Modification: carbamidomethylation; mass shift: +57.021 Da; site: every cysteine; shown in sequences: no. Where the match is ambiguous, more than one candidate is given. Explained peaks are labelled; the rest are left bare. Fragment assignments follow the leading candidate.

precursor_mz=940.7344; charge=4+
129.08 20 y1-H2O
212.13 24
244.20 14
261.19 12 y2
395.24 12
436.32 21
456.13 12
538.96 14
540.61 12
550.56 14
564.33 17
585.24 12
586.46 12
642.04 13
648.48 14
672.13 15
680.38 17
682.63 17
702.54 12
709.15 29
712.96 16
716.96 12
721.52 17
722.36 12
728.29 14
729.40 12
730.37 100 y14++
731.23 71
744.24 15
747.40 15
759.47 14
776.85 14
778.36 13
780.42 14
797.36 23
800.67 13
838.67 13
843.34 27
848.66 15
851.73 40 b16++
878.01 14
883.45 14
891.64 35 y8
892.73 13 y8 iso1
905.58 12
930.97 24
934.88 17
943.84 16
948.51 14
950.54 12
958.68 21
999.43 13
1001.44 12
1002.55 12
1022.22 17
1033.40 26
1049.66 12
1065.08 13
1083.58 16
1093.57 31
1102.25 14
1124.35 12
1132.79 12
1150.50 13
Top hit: ELPPIKPPRPTSTTSVPNTTSVPPAESSNNNNSSNK, fairly high
Modifications: none
Monoisotopic mass: 3758.8711 Da
Mass error: +9.9 ppm
Share of listed intensity explained: 19%
Bond coverage: 4 of 35
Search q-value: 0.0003
Measured neutral mass: 3758.908 Da
Stretches of unproven order: E1-V16, P17-V22, P23-S28, N29-S34, N35-K36

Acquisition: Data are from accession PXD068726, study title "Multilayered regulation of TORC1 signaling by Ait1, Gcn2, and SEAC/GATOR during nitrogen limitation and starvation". Organism(s): Saccharomyces cerevisiae. The sample was digested using trypsin. Mass spectrometer used: Orbitrap Fusion Lumos. MS2 resolution: low (0.5 m/z tolerance).